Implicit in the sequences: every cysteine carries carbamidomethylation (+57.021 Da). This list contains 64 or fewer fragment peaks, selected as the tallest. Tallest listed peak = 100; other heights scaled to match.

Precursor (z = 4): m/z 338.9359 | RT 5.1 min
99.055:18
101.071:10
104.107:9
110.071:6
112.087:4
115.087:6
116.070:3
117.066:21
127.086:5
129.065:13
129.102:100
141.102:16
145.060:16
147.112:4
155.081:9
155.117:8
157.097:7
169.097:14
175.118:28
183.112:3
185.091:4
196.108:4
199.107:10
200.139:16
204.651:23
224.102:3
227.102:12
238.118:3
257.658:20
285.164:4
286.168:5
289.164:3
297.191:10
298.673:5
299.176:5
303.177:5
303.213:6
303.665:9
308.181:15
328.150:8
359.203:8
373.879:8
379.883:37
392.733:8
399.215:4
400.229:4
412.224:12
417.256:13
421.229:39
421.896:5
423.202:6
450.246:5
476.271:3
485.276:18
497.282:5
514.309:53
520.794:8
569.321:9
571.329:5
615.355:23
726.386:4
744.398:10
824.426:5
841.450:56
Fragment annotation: y1 at 175.118, y2 at 303.213, y3 at 417.256, y4 at 514.309, y4 2+ at 257.658, y5 at 615.355, y5 2+ at 308.181, y6 at 744.398, y7 at 841.450, y7 2+ at 421.229, y8 2+ at 485.276, y9 2+ at 520.794, y10 2+ at 569.321, y10 3+ at 379.883, y10 4+ at 285.164, b2 at 129.065, y3-NH3 at 400.229, y4-NH3 at 497.282, y5-H2O 2+ at 299.176, y6-H2O at 726.386, y7-NH3 at 824.426, y7-H2O 2+ at 412.224, y8-H2O 2+ at 476.271, a2 at 101.071, int(GS-CO) at 117.066, int(PA-CO) at 141.102, int(GS) at 145.060, int(SP-CO) at 157.097, int(PA) at 169.097, int(SP) at 185.091, int(TP) at 199.107, int(AK) at 200.139, int(PE) at 227.102, int(PAK) at 297.191, int(PET) at 328.150, imm(R-NH3) at 112.087
Best candidate: AGSPAKPETPNKR
Estimated confidence: 99%
Modifications: none; Formula: C57H97N19O19; Calculated monoisotopic mass: 1351.7208 Da; Precursor mass error: -4.7 ppm; Explained intensity: 66%; From protein: Unconventional myosin-XVIIIa (Myo18a, A0A4Y5WWJ7); Species: Mus musculus; Precursor neutral mass: 1351.714 Da; Residues whose order the peaks leave open: A1-G2

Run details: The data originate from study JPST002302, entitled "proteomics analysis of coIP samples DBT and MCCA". This sample is of Mus musculus origin. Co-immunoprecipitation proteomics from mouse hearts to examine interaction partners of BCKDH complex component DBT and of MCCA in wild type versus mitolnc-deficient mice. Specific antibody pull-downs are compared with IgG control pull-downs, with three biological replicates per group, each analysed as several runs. The sample: genotype: wild type; treatment: anti-MCCA antibody pull-down. The protease here was trypsin. Acquisition details: instrument Q Exactive, fragmentation HCD.